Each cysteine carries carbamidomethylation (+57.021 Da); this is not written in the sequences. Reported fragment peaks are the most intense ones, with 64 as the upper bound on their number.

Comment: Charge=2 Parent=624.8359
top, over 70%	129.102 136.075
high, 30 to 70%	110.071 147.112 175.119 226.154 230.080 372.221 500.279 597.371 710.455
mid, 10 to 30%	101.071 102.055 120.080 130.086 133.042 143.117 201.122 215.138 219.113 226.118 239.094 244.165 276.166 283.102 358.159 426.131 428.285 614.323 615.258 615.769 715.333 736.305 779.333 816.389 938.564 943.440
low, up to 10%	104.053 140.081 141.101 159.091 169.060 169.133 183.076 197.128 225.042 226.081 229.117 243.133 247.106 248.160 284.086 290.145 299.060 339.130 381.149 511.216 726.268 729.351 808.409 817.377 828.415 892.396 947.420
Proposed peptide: YM[Oxidation]DILPKPQK
ID confidence: 99%
Mods: oxidation on M2
Molecular formula: C57H93N13O16S
Intensity explained: 36%
From protein: AtuD (MEDL_7309, A0A8S3Q7W6)
Observed mass: 1247.657 Da
Order not fixed by the main ion series: Y1-M2, P6-K7, P8-Q9
Identified fragments: 101.07 = immonium Q, 104.05 = immonium M, 129.10 = y1-H2O, 130.09 = y1-NH3, 136.08 = immonium Y, 147.11 = y1, 247.11 = b2-CH4SO, 372.22 = y3, 426.13 = b3, 597.37 = y5, 710.46 = y6, 938.56 = y8

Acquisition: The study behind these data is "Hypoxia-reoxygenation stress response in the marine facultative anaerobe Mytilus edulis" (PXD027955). The sample derives from Mytilus edulis. The protease used was trypsin. The instrument used was Q Exactive.